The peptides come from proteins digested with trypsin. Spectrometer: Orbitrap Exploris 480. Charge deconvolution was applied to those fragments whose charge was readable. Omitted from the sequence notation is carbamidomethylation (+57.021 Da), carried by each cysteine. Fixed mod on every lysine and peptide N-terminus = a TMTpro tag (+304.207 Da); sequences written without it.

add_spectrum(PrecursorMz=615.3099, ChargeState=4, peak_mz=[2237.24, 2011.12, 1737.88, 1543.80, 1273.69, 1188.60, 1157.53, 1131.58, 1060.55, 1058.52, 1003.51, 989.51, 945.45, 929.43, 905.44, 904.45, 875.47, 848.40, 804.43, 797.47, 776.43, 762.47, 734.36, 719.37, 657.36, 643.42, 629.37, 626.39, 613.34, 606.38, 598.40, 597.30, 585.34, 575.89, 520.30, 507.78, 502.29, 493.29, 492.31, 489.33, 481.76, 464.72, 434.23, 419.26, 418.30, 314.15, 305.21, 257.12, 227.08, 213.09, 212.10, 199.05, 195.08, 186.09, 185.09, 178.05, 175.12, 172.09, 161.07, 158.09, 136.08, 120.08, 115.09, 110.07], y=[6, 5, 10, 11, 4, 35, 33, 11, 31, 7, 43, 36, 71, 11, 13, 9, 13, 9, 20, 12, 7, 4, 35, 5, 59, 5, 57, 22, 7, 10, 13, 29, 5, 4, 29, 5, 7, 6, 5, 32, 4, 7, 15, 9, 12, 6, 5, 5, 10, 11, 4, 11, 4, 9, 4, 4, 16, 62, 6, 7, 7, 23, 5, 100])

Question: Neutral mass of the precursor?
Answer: 2457.210 Da, calculated as (m/z − 1.00728) × 4.

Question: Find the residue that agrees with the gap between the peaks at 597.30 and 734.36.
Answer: Delta = 137.06; match: histidine (H) (residue mass 137.06).

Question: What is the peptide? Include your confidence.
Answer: NTHFANAAGLPDPNHYSTAR [secure, 99%]

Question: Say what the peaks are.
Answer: 175.12 (y1); 434.23 (y4); 597.30 (y5); 734.36 (y6); 848.40 (y7); 945.45 (y8); 1157.53 (y10); 419.26 (b1); 520.30 (b2); 657.36 (b3); 804.43 (b4); 875.47 (b5); 989.51 (b6); 1060.55 (b7); 1131.58 (b8); 1188.60 (b9); 158.09 (y1-NH3); 464.72 (y8-NH3++); 502.29 (b2-H2O); 492.31 (a2); 629.37 (a3); 776.43 (a4); 185.09 (int(PD-CO)); 186.09 (int(AN)); 212.10 (int(PN)); 213.09 (int(PD)); 257.12 (int(ANA)); 314.15 (int(NAAG)); 110.07 (imm(H)); 120.08 (imm(F)); 136.08 (imm(Y)); 305.21 (whole tag)

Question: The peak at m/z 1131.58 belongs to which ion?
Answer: The ion at m/z 1131.58 is b8, corresponding to the first 8 residues (NTHFANAA), charge 1+.

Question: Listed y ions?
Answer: y1, y4, y5, y6, y7, y8 and y10.

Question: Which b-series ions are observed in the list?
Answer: b1, b2, b3, b4, b5, b6, b7, b8 and b9.

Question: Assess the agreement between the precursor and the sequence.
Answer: Against the calculated m/z of 615.3100, the error is -0.2 ppm.